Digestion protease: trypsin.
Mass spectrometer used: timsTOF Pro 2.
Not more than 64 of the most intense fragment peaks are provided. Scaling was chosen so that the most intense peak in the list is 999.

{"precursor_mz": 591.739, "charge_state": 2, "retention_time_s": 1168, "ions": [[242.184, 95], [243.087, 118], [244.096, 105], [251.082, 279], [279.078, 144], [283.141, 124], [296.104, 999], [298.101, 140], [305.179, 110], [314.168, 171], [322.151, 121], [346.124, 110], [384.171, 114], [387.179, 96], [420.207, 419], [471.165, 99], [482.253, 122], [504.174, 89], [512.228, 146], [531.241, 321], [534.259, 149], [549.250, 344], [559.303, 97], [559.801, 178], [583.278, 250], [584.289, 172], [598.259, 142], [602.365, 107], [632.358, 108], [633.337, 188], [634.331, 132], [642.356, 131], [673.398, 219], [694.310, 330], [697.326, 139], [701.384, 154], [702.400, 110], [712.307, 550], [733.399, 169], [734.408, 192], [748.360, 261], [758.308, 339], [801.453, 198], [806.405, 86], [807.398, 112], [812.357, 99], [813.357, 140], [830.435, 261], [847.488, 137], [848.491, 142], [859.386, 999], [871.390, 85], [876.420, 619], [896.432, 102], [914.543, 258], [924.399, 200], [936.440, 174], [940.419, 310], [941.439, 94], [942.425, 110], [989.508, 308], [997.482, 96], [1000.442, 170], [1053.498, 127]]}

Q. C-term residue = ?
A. Lysine (K).

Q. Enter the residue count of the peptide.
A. 9 residues.

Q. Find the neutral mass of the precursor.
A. Take the m/z, subtract 1.00728, multiply what remains by 2, and you get 1181.463 Da.

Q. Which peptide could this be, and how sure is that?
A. C(+57.02)YFYEDTGK (confidence 99%)

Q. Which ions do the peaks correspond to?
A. 296.104: a2, 305.179: y3, 346.124: internal-EDT, 420.207: y4, 471.165: b3, 531.241: y5-H2O, 549.250: y5, 694.310: y6-H2O, 712.307: y6, 859.386: y7